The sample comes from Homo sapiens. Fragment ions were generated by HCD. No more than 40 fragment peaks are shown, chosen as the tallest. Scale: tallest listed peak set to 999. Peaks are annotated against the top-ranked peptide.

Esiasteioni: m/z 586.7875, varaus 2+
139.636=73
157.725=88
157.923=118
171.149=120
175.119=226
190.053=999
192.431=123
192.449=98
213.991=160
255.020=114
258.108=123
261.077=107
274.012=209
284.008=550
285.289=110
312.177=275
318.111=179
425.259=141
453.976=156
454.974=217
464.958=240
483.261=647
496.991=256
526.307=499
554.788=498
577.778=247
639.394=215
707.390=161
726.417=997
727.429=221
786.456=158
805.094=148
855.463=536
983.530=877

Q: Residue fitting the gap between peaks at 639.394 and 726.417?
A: It works out to 87.023, which fits serine (S) (residue mass 87.032).

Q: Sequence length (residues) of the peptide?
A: Residue count: 9.

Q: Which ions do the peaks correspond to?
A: {"175.12": "y(1) +R", "312.18": "y(2) +H", "425.26": "y(3) +L", "526.31": "y(4) +T", "639.39": "y(5) +L", "726.42": "y(6) +S", "855.46": "y(7) +E", "983.53": "y(8) +Q", "190.05": "b(1) +(ac)-M(ox)", "318.11": "b(2) +Q", "483.26": "y(8)-H2O++", "554.79": "prec-CH4SO++", "577.78": "prec-H2O++", "258.11": "int QE"}

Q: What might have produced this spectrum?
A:
  (ac)-M(ox)QESLTLHR (confidence 0.99)

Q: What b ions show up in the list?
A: b1 and b2.

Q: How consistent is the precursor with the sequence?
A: Calculated m/z: 586.7901; error: -4.4 ppm.